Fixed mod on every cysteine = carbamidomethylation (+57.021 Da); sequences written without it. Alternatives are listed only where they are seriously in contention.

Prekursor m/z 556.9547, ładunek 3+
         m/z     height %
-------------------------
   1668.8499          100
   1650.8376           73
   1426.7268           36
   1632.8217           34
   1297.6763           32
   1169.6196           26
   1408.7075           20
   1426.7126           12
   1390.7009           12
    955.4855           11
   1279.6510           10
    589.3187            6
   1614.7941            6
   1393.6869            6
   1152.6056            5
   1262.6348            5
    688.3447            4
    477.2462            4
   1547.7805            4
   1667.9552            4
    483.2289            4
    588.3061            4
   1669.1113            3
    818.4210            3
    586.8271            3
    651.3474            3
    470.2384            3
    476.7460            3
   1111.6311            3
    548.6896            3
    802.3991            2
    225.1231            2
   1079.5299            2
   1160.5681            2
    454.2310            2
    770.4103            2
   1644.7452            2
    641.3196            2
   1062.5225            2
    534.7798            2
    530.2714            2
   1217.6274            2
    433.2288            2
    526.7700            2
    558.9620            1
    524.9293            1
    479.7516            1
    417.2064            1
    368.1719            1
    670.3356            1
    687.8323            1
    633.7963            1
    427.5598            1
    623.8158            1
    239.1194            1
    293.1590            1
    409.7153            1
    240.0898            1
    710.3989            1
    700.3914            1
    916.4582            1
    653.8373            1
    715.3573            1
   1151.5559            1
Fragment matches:
* 589.3187 = y(5)
* 818.4210 = y(7)
* 409.7153 = y(7)++
* 955.4855 = y(8)
* 1169.6196 = y(9)
* 1297.6763 = y(10)
* 433.2288 = y(10)+++
* 1426.7126 = y(11)
* 770.4103 = y(12)++
* 476.7460 = b(7)++
* 1393.6869 = b(11)
* 1152.6056 = y(9)-NH3
* 1279.6510 = y(10)-H2O
* 1408.7075 = y(11)-H2O
* 225.1231 = b(2)-H2O
* 417.2064 = b(6)-H2O++
* 1062.5225 = b(8)-H2O
* 588.3061 = b(9)-H2O++
* 623.8158 = b(10)-H2O++
* 688.3447 = b(11)-H2O++
* 1668.8499 = precursor
Assignment: ELEQK[hydroxyisobutyryl]HTQLAEEK (confidence 0.90)
Modifications: hydroxyisobutyrylation on K5 | Formula: C71H117N19O27 | Calculated mass: 1667.8366 Da | Bond coverage: 9 of 12 | Residues the ladder does not order: L9-E11, E12-K13

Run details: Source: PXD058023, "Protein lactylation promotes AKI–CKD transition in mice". Sample species: Mus musculus. The sample: material: kidney. The peptides come from proteins digested with trypsin. Mass spectrometer: timsTOF Pro. Where isotope peaks gave a fragment's charge, it was converted to its singly charged m/z.